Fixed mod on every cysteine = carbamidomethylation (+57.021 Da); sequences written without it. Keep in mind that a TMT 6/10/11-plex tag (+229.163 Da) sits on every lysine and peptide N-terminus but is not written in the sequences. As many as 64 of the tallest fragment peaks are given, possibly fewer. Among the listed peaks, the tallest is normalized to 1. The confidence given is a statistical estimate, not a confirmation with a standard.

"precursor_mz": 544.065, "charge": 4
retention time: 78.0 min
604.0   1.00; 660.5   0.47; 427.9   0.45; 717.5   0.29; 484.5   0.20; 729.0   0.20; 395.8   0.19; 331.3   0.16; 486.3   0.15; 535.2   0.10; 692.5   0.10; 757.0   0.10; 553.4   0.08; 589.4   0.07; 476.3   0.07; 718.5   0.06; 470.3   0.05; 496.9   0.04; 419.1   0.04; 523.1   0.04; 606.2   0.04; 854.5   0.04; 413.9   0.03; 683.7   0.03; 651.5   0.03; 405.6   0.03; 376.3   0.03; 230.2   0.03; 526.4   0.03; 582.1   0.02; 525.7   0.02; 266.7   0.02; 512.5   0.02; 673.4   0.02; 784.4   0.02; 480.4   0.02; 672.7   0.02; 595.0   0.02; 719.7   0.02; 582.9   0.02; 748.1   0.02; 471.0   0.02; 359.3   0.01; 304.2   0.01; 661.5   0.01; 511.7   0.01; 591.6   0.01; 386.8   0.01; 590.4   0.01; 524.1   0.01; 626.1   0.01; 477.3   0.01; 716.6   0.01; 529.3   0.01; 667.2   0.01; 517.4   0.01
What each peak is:
y1 +K	376.3
y2++ +R	266.7
y3++ +E	331.3
y4++ +E	395.8
y6++ +SD	496.9
y7++ +L	553.4
y8++ +T	604.0
y9++ +I	660.5
y10++ +H	729.0
y10+++	486.3
b2 +VF	476.3
b3 +I	589.4
b4 +Q	717.5
b5 +H	854.5
b5++	427.9
b6++ +I	484.5
b7++ +T	535.2
b10++ +LSD	692.5
b11++ +E	757.0
b2 isotope	477.3
b3 isotope	590.4
b4 isotope	718.5
Assignment: VFIQHITLSDEERK
P(correct): 99%
PTMs: only the fixed ones; Elemental formula: C92[13C]8H163N23[15N]2O28; Explained intensity: 84%; Protein's organism: Homo sapiens; Precursor neutral mass: 2172.231 Da

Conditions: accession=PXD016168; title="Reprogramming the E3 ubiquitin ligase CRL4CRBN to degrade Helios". Taxonomy: Homo sapiens. Conditions of this sample: run type: fraction series; strain: Jurkat; material: cells; health: T-cell acute lymphoblastic leukemia cell line; time: 4 hours; tmt channels: vehicle (DMSO) x3, ALV1 1 µM, ALV2 1 µM; fraction: 6. Peptides were produced with trypsin as the protease. The measurements used Orbitrap Fusion Lumos as the mass spectrometer and CID for fragmentation. Fragment m/z values are accurate only to about 0.5.